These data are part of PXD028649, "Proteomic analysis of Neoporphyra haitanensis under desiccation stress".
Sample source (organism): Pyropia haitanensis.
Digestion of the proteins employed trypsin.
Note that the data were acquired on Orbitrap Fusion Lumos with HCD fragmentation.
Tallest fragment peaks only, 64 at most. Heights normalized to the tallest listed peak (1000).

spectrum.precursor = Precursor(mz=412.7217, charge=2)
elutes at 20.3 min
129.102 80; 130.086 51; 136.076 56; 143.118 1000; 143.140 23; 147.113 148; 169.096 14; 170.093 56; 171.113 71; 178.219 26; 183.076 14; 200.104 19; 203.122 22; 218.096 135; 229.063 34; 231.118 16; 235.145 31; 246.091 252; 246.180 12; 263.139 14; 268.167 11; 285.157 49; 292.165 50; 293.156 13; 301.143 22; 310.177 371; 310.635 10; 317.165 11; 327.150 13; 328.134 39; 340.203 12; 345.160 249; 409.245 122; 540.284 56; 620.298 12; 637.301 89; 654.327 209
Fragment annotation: y(1) (147.113), y(2) (310.177), y(3) (409.245), y(4) (540.284), y(5) (654.327), b(2) (171.113), b(3) (285.157), y(1)-H2O (129.102), y(1)-NH3 (130.086), y(2)-H2O (292.165), y(5)-NH3 (637.301), a(2) (143.118), int MV-CO (203.122), int NM-CO (218.096), int MV (231.118), int VY-CO (235.145), int NM (246.091), int VY (263.139), int NMV (345.160), imm. Y (136.076)
Potential peptides:
  GINMVYK (confidence 99%)
Modified residues: none
Calculated monoisotopic mass: 823.4262 Da
Explained intensity: 90%
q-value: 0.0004
From protein: Uncharacterized protein (I4F81_000496, A0ACC3BIZ8)
Position in protein: 115-121
Neutral mass: 823.429 Da
Stretches of unproven order: G1-I2